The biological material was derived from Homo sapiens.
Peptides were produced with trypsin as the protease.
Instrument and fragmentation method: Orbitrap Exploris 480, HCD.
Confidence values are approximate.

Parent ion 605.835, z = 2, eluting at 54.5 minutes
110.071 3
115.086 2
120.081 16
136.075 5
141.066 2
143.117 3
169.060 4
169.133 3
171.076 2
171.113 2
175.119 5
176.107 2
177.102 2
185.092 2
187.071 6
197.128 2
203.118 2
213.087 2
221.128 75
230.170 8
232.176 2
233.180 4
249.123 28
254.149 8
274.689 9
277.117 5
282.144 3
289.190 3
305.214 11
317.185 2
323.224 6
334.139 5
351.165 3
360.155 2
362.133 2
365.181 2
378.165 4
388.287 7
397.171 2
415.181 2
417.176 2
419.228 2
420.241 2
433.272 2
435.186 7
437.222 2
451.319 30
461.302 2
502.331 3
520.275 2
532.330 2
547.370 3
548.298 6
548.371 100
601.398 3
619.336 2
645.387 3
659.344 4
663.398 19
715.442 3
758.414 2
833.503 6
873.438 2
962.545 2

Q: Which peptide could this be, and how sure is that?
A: TFEGIDPK[TMTpro]
Match probability: 99%
Also possible: nothing close

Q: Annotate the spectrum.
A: y1 451.319, y2 548.371, y3 663.398, y5 833.503, y6 962.545, b2 249.123, b3 378.165, b4 435.186, y3-H2O 645.387, b3-H2O 360.155, b4-H2O 417.176, a2 221.128, internal GI-CO 143.117, internal EG-H2O 169.060, internal GI 171.113, internal DP-CO 185.092, internal EG 187.071, internal DP 213.087, internal FE 277.117, internal FEG 334.139, internal EGID 415.181, immonium F 120.081, whole tag 305.214